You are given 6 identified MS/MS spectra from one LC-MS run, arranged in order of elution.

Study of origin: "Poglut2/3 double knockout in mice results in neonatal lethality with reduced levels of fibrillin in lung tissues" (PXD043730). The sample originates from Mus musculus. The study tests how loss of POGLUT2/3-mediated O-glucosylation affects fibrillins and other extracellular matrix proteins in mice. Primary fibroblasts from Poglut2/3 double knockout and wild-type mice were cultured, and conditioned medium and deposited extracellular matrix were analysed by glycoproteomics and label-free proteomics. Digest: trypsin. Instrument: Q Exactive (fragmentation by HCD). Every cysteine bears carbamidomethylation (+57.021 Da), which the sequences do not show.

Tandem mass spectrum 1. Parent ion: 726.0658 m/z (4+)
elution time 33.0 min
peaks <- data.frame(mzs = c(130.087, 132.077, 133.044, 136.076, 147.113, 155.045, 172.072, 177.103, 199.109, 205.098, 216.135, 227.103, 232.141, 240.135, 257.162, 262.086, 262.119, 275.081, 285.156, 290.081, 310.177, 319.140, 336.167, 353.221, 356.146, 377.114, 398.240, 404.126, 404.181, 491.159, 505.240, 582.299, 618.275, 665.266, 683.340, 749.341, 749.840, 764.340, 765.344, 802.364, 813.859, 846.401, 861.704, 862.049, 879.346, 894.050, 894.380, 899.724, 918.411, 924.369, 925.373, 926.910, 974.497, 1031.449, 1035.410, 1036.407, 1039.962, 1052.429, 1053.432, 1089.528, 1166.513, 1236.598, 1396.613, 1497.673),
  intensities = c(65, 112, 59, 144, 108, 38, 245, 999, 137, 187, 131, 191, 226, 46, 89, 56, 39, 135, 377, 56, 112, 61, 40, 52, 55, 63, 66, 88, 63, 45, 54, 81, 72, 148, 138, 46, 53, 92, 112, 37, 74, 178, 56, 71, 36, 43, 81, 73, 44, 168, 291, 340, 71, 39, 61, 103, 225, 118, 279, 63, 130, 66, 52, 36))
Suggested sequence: GFNCESKPEPEETCFDKYTGNTYK, 99%
Monoisotopic mass: 2900.2269 Da
Cleavages seen: 15 of 23
From protein: Fibronectin (Fn1, P11276)
Species: Mus musculus
Identified fragments: 177.103: a2, 926.910: y15^2, 172.072: internal GN, 1039.962: y17^2, 227.103: internal PE, 205.098: b2, 846.401: y7, 136.076: imm(Y), 683.340: y6, 199.109: internal PE-CO, 275.081: internal NC, 216.135: internal SK, 310.177: y2, 765.344: y19^3, 147.113: y1, 404.126: internal NCE, 813.859: y13^2, 899.724: y22^3, 618.275: y15^3, 974.497: y8, 1236.598: y10, 130.087: y1-NH3, 377.114: internal CES, 1089.528: y9, 319.140: b3, 133.044: imm(C(cam)), 861.704: y21^3, 290.081: internal CE, 262.086: internal TC, 356.146: internal EPE, 749.840: y12^2 M+1, 1396.613: y11, 749.341: y12^2, 491.159: internal NCES, 1031.449: y17-NH3^2, 262.119: internal FN, 1497.673: y12

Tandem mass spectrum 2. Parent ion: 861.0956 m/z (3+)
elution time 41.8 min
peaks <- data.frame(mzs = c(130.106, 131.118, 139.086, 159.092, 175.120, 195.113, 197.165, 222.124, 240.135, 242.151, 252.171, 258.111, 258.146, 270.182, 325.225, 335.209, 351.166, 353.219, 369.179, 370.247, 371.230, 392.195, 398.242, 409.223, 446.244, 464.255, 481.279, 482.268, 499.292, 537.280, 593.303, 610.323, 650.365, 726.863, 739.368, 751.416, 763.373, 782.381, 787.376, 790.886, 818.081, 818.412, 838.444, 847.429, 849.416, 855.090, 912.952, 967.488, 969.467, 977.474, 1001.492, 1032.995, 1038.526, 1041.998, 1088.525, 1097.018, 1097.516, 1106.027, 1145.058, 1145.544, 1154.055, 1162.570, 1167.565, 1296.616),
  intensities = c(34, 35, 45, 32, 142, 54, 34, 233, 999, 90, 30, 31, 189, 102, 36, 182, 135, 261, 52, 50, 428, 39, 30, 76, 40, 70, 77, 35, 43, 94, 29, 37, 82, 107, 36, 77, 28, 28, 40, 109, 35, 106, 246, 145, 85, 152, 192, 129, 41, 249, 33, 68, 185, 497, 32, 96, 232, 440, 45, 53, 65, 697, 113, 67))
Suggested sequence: EKLQEEMLQREEAESTLQSFR, 99%
Monoisotopic mass: 2580.2490 Da
Cleavages seen: 19 of 20
From protein: Vimentin (Vim, P20152)
Species: Mus musculus
Identified fragments: 240.135: b2-H2O, 1162.570: y19^2, 1041.998: y17^2, 1106.027: y18^2, 371.230: b3, 353.219: b3-H2O, 977.474: y16^2, 838.444: y7, 1097.516: y18-NH3^2, 912.952: y15^2, 258.146: b2, 1038.526: y9, 855.090: parent-H2O^3, 847.429: y14^2, 175.120: y1, 967.488: y8, 1167.565: y10, 790.886: y13^2, 726.863: y12^2, 1097.018: y18-H2O^2, 537.280: y4, 242.151: internal LQ, 650.365: y5, 751.416: y6, 481.279: b4-H2O, 409.223: y3, 1032.995: y17-H2O^2, 1296.616: y11, 1154.055: y19-NH3^2, 370.247: internal KLQ, 499.292: b4, 392.195: y3-NH3, 610.323: b5-H2O, 739.368: b6-H2O, 818.081: y20^3, 482.268: b4-NH3, 1001.492: b8, 258.111: internal QE, 763.373: b12-H2O^2, 782.381: y13-NH3^2

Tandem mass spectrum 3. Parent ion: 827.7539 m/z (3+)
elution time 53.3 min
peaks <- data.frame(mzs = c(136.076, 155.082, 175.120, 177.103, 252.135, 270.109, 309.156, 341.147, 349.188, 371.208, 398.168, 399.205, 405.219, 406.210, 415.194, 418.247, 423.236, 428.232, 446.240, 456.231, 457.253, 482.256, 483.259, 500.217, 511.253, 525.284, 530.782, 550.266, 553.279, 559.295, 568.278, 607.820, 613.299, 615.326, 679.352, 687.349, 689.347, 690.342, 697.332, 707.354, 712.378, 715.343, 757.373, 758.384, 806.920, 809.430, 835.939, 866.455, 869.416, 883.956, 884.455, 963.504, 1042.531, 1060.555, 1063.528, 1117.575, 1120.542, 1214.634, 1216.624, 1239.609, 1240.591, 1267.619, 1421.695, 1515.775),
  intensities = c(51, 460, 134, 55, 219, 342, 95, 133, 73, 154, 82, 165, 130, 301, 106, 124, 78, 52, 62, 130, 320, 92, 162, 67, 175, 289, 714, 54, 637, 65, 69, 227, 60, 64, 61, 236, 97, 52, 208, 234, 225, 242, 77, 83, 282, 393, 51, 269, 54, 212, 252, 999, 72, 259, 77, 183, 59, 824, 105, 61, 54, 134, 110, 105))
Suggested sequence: GFPGDAGLPGPPGFPGPPGPPGTPGQR, 99%
Monoisotopic mass: 2480.2237 Da
Cleavages seen: 15 of 26
From protein: Collagen alpha-2(IV) chain (Col4a2, P08122)
Species: Mus musculus
Identified fragments: 963.504: y10, 1214.634: y13, 530.782: y11^2, 553.279: internal PGPPGF, 155.082: internal PG, 809.430: y8, 270.109: internal PGD, 457.253: y4, 406.210: internal PGPPG, 806.920: y17^2, 866.455: y9, 1060.555: y11, 884.455: y19^2 M+1, 715.343: b8, 687.349: a8, 607.820: y13^2, 712.378: y7, 252.135: internal PGP, 883.956: y19^2, 697.332: b8-H2O, 1117.575: y12, 511.253: internal PGDAGL, 399.205: internal PPGF, 175.120: y1, 1267.619: b14, 341.147: internal PGDA, 405.219: y8^2, 1421.695: b16, 1515.775: y16, 309.156: internal GPPG, 482.256: y10^2, 758.384: y16^2, 398.168: internal PGDAG, 1063.528: b12, 349.188: internal PGPP, 559.295: y12^2, 615.326: y6, 446.240: internal PPGPP, 1120.542: b13, 177.103: a2, 869.416: b10

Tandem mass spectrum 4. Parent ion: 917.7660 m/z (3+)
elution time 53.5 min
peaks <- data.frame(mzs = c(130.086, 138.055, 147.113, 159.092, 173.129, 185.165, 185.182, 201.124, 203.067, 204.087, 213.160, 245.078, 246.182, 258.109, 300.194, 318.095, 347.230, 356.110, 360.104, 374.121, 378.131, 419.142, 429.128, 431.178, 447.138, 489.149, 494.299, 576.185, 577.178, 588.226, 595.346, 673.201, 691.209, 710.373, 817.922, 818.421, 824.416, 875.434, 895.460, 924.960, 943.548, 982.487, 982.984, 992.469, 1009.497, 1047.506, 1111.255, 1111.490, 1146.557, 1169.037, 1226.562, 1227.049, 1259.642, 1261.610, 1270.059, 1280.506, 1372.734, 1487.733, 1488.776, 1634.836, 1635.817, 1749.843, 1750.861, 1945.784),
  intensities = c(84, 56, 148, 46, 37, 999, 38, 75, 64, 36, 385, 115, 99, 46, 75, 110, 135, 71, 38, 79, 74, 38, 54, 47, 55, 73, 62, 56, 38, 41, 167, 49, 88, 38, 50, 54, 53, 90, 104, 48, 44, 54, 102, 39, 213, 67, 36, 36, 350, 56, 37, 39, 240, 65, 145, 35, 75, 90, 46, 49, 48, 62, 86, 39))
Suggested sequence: VLSDDEEDVDFDIIHNANDTFTVK, 99%
Monoisotopic mass: 2750.2559 Da
Cleavages seen: 20 of 23
From protein: Filamin-B (Flnb, Q80X90)
Species: Mus musculus
Identified fragments: 185.165: a2, 213.160: b2, 1146.557: y10, 1259.642: y11, 1009.497: y9, 595.346: y5, 147.113: y1, 1270.059: y22^2, 347.230: y3, 245.078: internal DE, 318.095: internal SDD, 895.460: y8, 982.984: y17^2 M+1, 246.182: y2, 875.434: y15^2, 1487.733: y13, 1750.861: y15 M+1, 130.086: y1-NH3, 374.121: internal DEE, 201.124: internal LS, 300.194: b3, 1372.734: y12, 378.131: internal DFD, 489.149: internal DDEE, 356.110: internal DEE-H2O, 203.067: internal SD, 1749.843: y15, 494.299: y4, 1169.037: y20^2, 447.138: internal SDDE, 818.421: y14^2 M+1, 982.487: y17^2, 824.416: y7, 817.922: y14^2, 1634.836: y14, 924.960: y16^2, 431.178: internal LSDD, 992.469: y9-NH3, 710.373: y6, 360.104: internal DDE, 1226.562: y21^2, 173.129: internal LS-CO

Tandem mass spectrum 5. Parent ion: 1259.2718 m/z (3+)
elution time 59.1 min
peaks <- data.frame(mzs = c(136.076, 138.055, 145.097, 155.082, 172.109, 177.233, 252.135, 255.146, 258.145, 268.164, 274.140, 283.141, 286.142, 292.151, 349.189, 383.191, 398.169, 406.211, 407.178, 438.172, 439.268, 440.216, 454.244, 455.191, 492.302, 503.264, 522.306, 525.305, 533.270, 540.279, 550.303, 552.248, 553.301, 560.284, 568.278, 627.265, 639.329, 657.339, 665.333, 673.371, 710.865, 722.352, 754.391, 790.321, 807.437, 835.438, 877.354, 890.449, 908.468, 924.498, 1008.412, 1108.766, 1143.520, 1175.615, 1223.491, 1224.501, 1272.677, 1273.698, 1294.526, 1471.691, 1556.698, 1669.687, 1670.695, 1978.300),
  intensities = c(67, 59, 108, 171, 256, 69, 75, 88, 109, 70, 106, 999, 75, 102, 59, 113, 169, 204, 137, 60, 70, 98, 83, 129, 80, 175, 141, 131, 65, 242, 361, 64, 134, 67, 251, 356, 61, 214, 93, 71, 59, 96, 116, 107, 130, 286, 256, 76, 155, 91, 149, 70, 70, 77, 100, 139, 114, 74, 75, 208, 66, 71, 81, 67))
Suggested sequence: DGIPGQPGLPGPPGPPGPPGPPGLGGNFASQM(ox)SYGYDEK, 90%
Monoisotopic mass: 3774.7624 Da
Cleavages seen: 11 of 38
From protein: Collagen alpha-1(I) chain (Col1a1, P11087)
Species: Mus musculus
Identified fragments: 835.438: b9, 568.278: b6, 540.279: a6, 1008.412: y8, 1224.501: y10 M+1, 807.437: a9, 383.191: b4, 258.145: a3, 1223.491: y10, 440.216: b5, 722.352: b8, 665.333: b7, 1670.695: y15 M+1, 286.142: b3, 1294.526: y11, 1669.687: y15, 136.076: imm(Y)

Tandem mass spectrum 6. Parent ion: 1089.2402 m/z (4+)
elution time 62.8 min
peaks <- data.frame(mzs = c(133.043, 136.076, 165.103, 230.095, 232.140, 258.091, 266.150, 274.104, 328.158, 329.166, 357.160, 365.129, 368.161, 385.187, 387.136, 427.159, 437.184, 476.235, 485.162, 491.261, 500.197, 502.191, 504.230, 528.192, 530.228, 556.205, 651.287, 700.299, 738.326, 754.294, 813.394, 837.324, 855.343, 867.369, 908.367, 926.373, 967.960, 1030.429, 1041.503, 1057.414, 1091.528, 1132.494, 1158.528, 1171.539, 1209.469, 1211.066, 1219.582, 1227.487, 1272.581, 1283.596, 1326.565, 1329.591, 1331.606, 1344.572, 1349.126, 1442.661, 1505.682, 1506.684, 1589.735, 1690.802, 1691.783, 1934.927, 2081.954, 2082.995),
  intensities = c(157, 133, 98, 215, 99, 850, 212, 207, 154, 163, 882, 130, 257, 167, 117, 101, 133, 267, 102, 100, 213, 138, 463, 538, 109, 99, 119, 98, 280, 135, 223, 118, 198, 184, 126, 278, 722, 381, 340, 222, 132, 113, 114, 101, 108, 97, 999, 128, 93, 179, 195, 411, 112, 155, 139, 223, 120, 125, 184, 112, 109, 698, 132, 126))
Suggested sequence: YGFCPETAMSTVGGNSEGAPCVFPFTFLGNKYESCTSAGR, 99%
Monoisotopic mass: 4352.8912 Da
Cleavages seen: 23 of 39
From protein: 72 kDa type IV collagenase (Mmp2, P33434)
Species: Mus musculus
Identified fragments: 1219.582: y21^2, 357.160: internal PCV, 258.091: internal CP, 967.960: y17^2, 1934.927: y17, 528.192: b4, 504.230: internal PCVF, 1329.591: y12, 1030.429: y9, 1041.503: y18^2, 738.326: y7, 926.373: b8, 368.161: b3, 813.394: y21^3, 1442.661: y13, 1057.414: b9, 230.095: internal CP-CO, 500.197: a4, 274.104: internal SEG, 855.343: b7, 1326.565: b12-H2O, 1589.735: y14, 867.369: y8, 1283.596: y23^2, 133.043: imm(C(cam)), 1344.572: b12, 754.294: b6, 136.076: imm(Y), 2081.954: y18, 365.129: internal GFC, 1227.487: b11-H2O, 908.367: b8-H2O, 1505.682: y28^2, 651.287: y6, 837.324: b7-H2O, 387.136: internal CPE, 1158.528: y10, 1690.802: y15, 530.228: internal PETAM, 491.261: y5, 232.140: y2, 1211.066: y21-NH3^2, 1272.581: y11